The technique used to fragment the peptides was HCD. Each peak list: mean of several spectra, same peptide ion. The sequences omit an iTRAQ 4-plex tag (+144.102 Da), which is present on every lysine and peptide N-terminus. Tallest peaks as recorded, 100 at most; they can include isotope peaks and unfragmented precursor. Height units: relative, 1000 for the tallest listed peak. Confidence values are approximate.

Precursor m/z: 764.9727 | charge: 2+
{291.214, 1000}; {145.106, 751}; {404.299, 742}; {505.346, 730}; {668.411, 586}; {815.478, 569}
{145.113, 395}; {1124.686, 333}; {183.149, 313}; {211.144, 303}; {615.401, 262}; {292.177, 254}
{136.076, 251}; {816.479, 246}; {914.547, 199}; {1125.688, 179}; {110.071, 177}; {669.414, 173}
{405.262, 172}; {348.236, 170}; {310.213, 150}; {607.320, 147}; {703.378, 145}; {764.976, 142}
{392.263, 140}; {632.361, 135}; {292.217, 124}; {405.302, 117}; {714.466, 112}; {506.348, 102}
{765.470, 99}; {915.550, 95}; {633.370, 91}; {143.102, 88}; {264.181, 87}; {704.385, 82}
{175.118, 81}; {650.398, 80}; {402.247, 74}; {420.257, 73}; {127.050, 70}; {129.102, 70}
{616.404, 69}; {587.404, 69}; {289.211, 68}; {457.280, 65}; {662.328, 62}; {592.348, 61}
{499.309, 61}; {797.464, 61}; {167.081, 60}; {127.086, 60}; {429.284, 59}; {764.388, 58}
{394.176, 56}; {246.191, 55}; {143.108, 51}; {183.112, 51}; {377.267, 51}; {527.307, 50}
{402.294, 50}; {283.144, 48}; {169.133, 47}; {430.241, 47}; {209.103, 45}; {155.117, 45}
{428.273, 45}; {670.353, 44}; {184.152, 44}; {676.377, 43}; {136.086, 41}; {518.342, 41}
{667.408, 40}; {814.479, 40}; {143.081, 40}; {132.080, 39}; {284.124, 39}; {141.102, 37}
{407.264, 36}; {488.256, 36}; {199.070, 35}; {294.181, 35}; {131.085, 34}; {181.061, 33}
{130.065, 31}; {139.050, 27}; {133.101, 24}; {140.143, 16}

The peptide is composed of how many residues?
It has 10 residues.

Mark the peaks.
291.214 y1
404.299 y2
505.346 y3
668.411 y4
815.478 y5
914.547 y6
1124.686 y8
292.177 b1
405.262 b2
615.401 b4
714.466 b5
650.398 y4-H2O
797.464 y5-H2O
264.181 a1
377.267 a2
587.404 a4
764.976 p^2
183.149 internal-IP-CO
211.144 internal-IP
310.213 internal-PLV
457.280 internal-PLVF
136.076 imm Y
145.106 intact tag
184.152 internal-IP-CO iso1
292.217 y1 iso1
405.302 y2 iso1
506.348 y3 iso1
616.404 b4 iso1
669.414 y4 iso1
765.470 p^2 iso1
816.479 y5 iso1
915.550 y6 iso1
1125.688 y8 iso1

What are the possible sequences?
FIPLVFYTLK (0.99)

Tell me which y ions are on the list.
y1, y2, y3, y4, y5, y6 and y8.

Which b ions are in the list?
b1, b2, b4 and b5.

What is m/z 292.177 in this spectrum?
The peak at m/z 292.177 is the ion b1, which here means the first residue (F), charge 1+.